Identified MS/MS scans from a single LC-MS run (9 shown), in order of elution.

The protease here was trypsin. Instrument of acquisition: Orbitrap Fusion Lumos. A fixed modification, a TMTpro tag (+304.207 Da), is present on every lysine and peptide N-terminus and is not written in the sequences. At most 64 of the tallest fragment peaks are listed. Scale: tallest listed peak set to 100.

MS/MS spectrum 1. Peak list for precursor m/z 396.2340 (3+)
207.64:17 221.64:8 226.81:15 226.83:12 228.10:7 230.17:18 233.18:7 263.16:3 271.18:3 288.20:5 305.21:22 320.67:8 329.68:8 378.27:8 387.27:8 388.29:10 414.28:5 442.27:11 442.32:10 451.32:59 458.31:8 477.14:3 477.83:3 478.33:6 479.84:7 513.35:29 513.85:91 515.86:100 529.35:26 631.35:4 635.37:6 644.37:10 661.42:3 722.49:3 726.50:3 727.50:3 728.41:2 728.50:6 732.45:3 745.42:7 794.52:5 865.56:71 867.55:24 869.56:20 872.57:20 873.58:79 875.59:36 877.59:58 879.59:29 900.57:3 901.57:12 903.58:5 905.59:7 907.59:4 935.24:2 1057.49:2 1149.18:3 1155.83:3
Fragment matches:
288.20  y2
387.27  y3
458.31  y4
529.35  y5
644.37  y6
745.42  y7
442.27  b1
221.64  b1²⁺
329.68  b3²⁺
271.18  y2-NH3
263.16  b2-H2O²⁺
320.67  b3-H2O²⁺
414.28  a1
305.21  cleaved tag
Leading candidate: HTDAAVLR [0.90]
Monoisotopic mass: 1185.6791 Da
Matched intensity: 14%

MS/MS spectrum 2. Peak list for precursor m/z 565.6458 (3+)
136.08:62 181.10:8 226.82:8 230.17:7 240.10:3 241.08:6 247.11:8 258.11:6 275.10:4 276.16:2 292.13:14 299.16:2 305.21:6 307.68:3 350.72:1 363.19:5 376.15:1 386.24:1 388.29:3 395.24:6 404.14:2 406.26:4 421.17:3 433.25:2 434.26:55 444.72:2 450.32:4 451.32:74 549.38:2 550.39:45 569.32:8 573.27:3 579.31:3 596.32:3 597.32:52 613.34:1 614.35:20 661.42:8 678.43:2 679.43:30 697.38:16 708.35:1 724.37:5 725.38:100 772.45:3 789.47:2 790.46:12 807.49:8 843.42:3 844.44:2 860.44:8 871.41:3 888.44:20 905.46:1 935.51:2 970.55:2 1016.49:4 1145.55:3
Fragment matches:
451.32  y1
550.39  y2
679.43  y3
807.49  y4
970.55  y5
434.26  b1
597.32  b2
725.38  b3
888.44  b4
1016.49  b5
1145.55  b6
661.42  y3-H2O
790.46  y4-NH3
395.24  y4-H2O²⁺
579.31  b2-H2O
708.35  b3-NH3
871.41  b4-NH3
406.26  a1
569.32  a2
697.38  a3
860.44  a4
240.10  int QE-H2O
258.11  int QE
292.13  int YQ
421.17  int YQE
136.08  imm Y
305.21  cleaved tag
Leading candidate: EYQYQEVK [0.99]
Monoisotopic mass: 1693.9172 Da
Matched intensity: 83%

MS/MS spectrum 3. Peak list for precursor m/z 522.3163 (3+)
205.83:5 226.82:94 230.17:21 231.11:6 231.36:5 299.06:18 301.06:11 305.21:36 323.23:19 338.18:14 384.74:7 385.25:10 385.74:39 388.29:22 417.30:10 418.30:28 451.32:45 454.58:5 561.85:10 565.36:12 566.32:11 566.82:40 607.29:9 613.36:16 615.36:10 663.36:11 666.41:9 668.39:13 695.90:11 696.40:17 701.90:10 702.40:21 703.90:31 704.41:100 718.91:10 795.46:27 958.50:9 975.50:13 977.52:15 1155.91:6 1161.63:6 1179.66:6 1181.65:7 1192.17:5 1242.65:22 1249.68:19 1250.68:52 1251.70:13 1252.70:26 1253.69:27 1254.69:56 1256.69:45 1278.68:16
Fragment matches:
451.32  y1
385.74  y3²⁺
418.30  b1
565.36  b2
666.41  b3
795.46  b4
305.21  cleaved tag
Leading candidate: IFTEYRK [0.90]
Monoisotopic mass: 1563.9270 Da
Matched intensity: 18%

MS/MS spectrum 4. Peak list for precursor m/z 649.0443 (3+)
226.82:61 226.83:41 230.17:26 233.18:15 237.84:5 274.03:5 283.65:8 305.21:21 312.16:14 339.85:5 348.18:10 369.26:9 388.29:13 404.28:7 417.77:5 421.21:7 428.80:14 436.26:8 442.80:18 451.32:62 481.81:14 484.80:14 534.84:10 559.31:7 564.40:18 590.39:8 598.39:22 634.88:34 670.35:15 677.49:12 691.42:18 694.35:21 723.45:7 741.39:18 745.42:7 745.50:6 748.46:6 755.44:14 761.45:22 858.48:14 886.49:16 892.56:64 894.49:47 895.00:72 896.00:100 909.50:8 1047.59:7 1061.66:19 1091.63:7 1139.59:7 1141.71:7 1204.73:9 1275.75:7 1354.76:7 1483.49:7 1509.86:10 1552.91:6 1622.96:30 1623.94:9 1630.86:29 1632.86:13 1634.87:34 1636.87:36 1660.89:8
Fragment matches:
481.81  y5²⁺
1091.63  y6
1204.73  y7
1275.75  y8
1509.86  y10
755.44  y10²⁺
436.26  b1
670.35  b3
741.39  b4
590.39  y2-NH3
305.21  cleaved tag
Leading candidate: MSFALENQLKR [0.90]
Monoisotopic mass: 1944.1112 Da
Matched intensity: 11%

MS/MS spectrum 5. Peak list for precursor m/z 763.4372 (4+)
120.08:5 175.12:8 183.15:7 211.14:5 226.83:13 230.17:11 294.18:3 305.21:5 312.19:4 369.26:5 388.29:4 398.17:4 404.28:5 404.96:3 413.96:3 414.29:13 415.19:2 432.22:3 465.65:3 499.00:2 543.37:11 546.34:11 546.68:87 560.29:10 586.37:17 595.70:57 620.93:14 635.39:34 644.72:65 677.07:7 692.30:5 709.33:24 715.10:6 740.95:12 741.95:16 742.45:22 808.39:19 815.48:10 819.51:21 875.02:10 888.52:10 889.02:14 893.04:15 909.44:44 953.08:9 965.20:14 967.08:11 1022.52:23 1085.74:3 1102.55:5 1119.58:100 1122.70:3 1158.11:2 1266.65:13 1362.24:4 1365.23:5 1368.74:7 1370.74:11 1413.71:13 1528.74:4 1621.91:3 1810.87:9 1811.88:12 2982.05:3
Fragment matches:
175.12  y1
432.22  y3
709.33  y5
808.39  y6
909.44  y7
1022.52  y8
1119.58  y9
560.29  y9²⁺
1266.65  y10
1413.71  y11
1528.74  y12
1810.87  y15
369.26  b1²⁺
620.93  b3²⁺
414.29  b3³⁺
465.65  b5³⁺
819.51  b7²⁺
546.68  b7³⁺
893.04  b8²⁺
595.70  b8³⁺
644.72  b9³⁺
677.07  b10³⁺
415.19  y3-NH3
692.30  y5-NH3
1102.55  y9-NH3
183.15  int PL-CO
211.14  int PL
294.18  int PLT-H2O
312.19  int PLT
398.17  int PGQD
120.08  imm F
305.21  cleaved tag
1811.88  y15 13C
Leading candidate: KAKPGQDFFPLTVNYQER [0.99]
Monoisotopic mass: 3049.7171 Da
Matched intensity: 68%

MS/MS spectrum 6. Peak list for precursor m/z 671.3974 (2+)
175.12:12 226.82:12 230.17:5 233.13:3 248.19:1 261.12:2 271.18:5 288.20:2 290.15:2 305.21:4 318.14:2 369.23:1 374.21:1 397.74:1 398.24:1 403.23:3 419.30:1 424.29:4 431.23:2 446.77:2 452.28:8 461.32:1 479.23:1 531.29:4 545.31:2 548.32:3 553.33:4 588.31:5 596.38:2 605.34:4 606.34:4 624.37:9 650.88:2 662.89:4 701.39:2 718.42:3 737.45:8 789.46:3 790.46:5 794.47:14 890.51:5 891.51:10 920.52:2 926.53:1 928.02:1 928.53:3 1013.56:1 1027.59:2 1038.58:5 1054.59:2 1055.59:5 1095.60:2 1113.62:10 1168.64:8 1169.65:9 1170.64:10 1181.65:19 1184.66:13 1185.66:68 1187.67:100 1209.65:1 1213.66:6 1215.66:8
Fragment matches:
175.12  y1
288.20  y2
548.32  y4
605.34  y5
718.42  y6
789.46  y7
890.51  y8
452.28  b1
553.33  b2
624.37  b3
737.45  b4
794.47  b5
1054.59  b7
271.18  y2-NH3
531.29  y4-NH3
588.31  y5-NH3
701.39  y6-NH3
424.29  a1
596.38  a3
318.14  int GPY
374.21  int PYI
431.23  int LGPY
305.21  cleaved tag
Leading candidate: FTALGPYIR [0.99]
Monoisotopic mass: 1340.7777 Da
Matched intensity: 24%

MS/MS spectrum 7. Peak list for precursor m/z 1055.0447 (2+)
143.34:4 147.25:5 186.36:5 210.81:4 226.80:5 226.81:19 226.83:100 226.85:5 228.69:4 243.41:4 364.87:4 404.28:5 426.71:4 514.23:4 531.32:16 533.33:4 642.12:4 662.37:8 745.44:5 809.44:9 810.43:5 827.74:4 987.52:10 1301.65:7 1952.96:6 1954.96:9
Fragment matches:
531.32  y5
987.52  y9
404.28  b1
533.33  b2
662.37  b3
809.44  b4
514.23  int PPFDG
Leading candidate: VEEFPSEPPFDGVISR [0.90]
Monoisotopic mass: 2108.0751 Da
Matched intensity: 22%

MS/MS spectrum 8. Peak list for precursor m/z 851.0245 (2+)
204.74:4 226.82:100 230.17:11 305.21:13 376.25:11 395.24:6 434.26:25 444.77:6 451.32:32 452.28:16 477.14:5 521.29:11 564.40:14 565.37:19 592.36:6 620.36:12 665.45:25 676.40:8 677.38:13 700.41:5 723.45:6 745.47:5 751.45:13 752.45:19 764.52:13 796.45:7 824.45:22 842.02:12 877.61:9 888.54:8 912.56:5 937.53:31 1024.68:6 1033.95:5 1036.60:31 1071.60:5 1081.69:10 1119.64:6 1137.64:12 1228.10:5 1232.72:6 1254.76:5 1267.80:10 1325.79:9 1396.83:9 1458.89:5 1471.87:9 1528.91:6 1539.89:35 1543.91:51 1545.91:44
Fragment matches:
451.32  y1
564.40  y2
665.45  y3
764.52  y4
877.61  y5
1024.68  y6
1081.69  y7
1267.80  y9
434.26  b1
521.29  b2
620.36  b3
677.38  b4
824.45  b5
937.53  b6
1036.60  b7
1137.64  b8
1119.64  b8-H2O
1232.72  b9-H2O
592.36  a3
796.45  a5
842.02  precursor-H2O²⁺
305.21  cleaved tag
Leading candidate: ESVGFLVTIK [0.99]
Monoisotopic mass: 1700.0370 Da
Matched intensity: 43%

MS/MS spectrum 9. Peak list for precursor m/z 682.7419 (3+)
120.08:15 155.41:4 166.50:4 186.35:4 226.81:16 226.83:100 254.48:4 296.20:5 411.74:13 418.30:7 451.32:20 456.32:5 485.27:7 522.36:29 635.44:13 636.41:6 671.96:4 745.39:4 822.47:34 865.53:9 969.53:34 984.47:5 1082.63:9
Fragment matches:
451.32  y1
522.36  y2
635.44  y3
865.53  y5
418.30  b1
636.41  b3
822.47  b5
969.53  b6
120.08  imm F
Leading candidate: LFAEGFLVTEIAK [0.99]
Monoisotopic mass: 2045.2058 Da
Matched intensity: 47%